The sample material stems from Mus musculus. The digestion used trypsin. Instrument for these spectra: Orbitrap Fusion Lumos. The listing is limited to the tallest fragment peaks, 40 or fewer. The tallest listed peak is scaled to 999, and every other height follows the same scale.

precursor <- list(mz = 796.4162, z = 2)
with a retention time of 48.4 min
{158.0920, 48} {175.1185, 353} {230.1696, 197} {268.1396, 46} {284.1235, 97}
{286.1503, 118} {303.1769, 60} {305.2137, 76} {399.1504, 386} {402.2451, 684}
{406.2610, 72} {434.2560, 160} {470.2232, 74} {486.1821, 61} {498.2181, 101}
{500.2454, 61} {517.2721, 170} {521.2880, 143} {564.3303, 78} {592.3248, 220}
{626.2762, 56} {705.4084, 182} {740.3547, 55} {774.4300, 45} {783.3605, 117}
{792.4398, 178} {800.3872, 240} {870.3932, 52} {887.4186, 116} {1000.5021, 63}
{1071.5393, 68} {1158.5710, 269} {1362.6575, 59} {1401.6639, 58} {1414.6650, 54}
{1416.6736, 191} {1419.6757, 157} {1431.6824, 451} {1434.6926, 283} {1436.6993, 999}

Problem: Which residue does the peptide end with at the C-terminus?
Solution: R, that is, arginine.

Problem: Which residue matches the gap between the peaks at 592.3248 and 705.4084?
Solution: Between the peaks lies a gap of 113.0836, matching leucine or isoleucine (L/I), for which the residue mass is 113.0841.

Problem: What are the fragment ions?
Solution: y1-NH3 158.0920, y1 175.1185, internal PGE 284.1235, y2-NH3 286.1503, y2 303.1769, whole tag 305.2137, internal PGED 399.1504, y3 402.2451, a1 406.2610, b1 434.2560, internal PGEDV 498.2181, y4-NH3 500.2454, y4 517.2721, b2 521.2880, a3 564.3303, b3 592.3248, internal PGEDVQ 626.2762, b4 705.4084, b5-H2O 774.4300, y7-NH3 783.3605, b5 792.4398, y7 800.3872, y8-NH3 870.3932, y8 887.4186, y9 1000.5021, y10 1071.5393, y11 1158.5710

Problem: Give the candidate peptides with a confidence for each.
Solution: [TMTpro]-ESALSPGEDVQR (confidence 99%)

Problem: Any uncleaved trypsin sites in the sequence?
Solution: No site was missed.

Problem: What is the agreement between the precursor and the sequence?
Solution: m/z (calc) = 796.4160; error = +0.3 ppm.

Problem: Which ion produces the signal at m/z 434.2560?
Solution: m/z 434.2560 is assigned as b1, that is, the first residue (E), charge 1+.